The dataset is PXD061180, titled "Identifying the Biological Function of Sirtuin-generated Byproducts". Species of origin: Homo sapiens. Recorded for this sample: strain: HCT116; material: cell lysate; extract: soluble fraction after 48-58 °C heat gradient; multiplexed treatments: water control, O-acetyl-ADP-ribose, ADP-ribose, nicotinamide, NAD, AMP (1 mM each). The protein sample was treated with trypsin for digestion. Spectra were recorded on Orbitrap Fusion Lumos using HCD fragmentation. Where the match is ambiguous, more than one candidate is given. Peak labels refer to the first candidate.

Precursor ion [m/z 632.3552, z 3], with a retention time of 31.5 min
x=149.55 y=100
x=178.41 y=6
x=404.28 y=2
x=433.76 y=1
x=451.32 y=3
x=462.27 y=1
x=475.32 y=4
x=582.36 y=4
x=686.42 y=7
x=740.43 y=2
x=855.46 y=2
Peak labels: 404.28 -> b1, 451.32 -> y1, 475.32 -> b2, 582.36 -> y2, 686.42 -> b4, 740.43 -> y4, 855.46 -> y5
Peptide: (+304.21)-VAPNPTGVDSAMK(+304.21) (99%)
PTMs: a TMTpro tag on the N-terminus and a TMTpro tag on K13; Calculated monoisotopic mass: 1894.0479 Da; Intensity explained: 17%; Backbone bonds with an ion: 7 of 12; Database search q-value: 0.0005; Protein: Epidermal growth factor-like protein 7 (EGFL7, Q9UHF1); Position in protein: 185-197; Neutral mass: 1894.044 Da; Order not shown by the fragments: P3-N4, P5-V8, S10-A11